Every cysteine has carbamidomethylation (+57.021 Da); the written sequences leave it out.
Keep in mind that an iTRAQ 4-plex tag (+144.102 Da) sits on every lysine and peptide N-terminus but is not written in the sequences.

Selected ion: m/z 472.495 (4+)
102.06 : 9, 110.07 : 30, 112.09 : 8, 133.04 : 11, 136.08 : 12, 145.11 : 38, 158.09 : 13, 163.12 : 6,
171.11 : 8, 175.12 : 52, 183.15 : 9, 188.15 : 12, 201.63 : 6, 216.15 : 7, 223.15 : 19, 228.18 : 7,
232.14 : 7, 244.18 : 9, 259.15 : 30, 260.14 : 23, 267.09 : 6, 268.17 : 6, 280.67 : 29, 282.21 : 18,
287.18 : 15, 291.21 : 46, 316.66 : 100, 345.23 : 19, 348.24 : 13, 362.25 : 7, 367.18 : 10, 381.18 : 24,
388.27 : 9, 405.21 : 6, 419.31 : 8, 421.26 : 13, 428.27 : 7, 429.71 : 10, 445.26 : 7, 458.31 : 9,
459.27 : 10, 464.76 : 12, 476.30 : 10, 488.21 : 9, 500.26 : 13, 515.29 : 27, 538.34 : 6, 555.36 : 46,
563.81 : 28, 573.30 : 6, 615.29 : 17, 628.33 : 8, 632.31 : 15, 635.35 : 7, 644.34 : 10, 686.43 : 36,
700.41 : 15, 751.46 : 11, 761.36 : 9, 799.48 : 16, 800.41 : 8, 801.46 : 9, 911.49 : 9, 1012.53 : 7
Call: TRDDEPTCGRPLGIR
Match confidence: very high
Lower-ranked matches: -
Modified residues: only the fixed ones
Theoretical neutral mass: 1885.9550 Da
Intensity explained: 54%
Cleavages seen: 10 of 14
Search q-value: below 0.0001
Neutral mass: 1885.951 Da
Fragment annotation: 316.66: b4++ | 175.12: y1 | 555.36: y5 | 145.11: intact tag | 259.15: b3++ | 563.81: y10++ | 515.29: y9++ | 381.18: b5++ | 345.23: y3 | 615.29: b4-NH3 | 632.31: b4 | 158.09: y1-NH3 | 500.26: b3-NH3 | 464.76: y8++ | 133.04: immonium C(cam) | 751.46: y7-NH3 | 429.71: b6++ | 458.31: y4 | 761.36: b5 | 102.06: immonium E | 911.49: y8-NH3 | 112.09: immonium R-NH3 | 628.33: y11++ | 171.11: LG internal | 1012.53: y9-NH3 | 268.17: PLG internal | 538.34: y5-NH3 | 201.63: b2++

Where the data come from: Organism(s): Mus musculus. Experimental condition: material: sperm; itraq mix: Cmtm4 knockout and wild type. Digestion was done with trypsin. Measurements were performed with Q Exactive as the instrument.